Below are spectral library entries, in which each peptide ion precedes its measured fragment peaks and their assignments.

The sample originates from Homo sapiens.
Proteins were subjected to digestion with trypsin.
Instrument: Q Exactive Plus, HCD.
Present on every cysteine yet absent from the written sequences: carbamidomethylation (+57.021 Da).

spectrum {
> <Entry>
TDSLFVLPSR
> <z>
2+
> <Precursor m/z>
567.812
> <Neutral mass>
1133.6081
# MZ Height annotation
110.072 31
120.081 355 imm(F)
129.066 35
129.102 63
130.086 22
136.076 44
145.098 33
147.113 19
171.076 75
173.129 98 SL-CO internal
175.119 89 y1
183.149 29
185.092 18 PS internal
189.087 109 a2
201.124 55 SL internal
203.067 17 DS internal
215.138 18
217.082 319 b2
219.150 25 FV-CO internal
233.164 92 LF-CO internal
247.145 24 FV internal
249.123 122
261.160 40 LF internal
276.119 24 a3
277.117 98
286.103 291 b3-H2O
298.141 34 DSL-H2O internal
304.114 288 b3
307.142 25
316.149 27 DSL internal
330.181 30 SLF-H2O internal
342.177 98 y3-NH3
348.192 44 SLF internal
359.204 344 y3
371.191 111
375.202 23
389.204 45 a4
399.187 95 b4-H2O
406.162 40
417.198 49 b4
447.258 22 SLFV internal
463.218 20 DSLF internal
472.288 382 y4
515.328 26
546.257 43 b5-H2O
549.267 25
558.805 24 prec-H2O(2+)
564.267 40 b5
571.356 577 y5
616.376 80
626.117 15
645.336 28
648.342 34
718.424 999 y6
720.419 26
729.461 67
831.511 150 y7
841.469 20
858.504 160
875.472 79
918.541 270 y8
987.548 51
1021.479 18
1033.563 25 y9
}
Match confidence: 99%

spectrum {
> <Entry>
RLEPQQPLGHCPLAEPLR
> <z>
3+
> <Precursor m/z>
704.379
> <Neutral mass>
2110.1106
# MZ Height annotation
110.072 238 imm(H)
133.043 48 imm(C(cam))
164.514 46
167.093 82 GH-CO internal
175.119 144 y1
183.149 72
195.089 69 GH internal
376.705 124 b6(2+)
385.255 161 y3
398.235 60 y7(2+)
399.235 116 b3
546.783 63 y9(2+)
547.287 82 y9(2+)+i
556.808 59
564.817 165
575.795 56
578.811 273 b10(2+)
585.336 155 y5
587.329 84
624.349 125 b5
644.830 243
645.843 63
658.833 333 b11(2+)
659.325 251
680.367 123 y12(2+)
680.861 109
690.725 53
698.414 64 y6
698.706 130 prec-NH3(3+)
699.039 273 prec-NH3(3+)+i
752.404 294 b6
795.472 999 y7
797.488 96
864.450 113
864.929 74
955.511 285 y8
956.500 179
962.542 109 b8
1019.561 191 b9
1092.574 62 y9
1149.579 195 y10
1156.613 62 b10
1262.610 48
1359.685 83
1360.719 59
}
Match confidence: 99%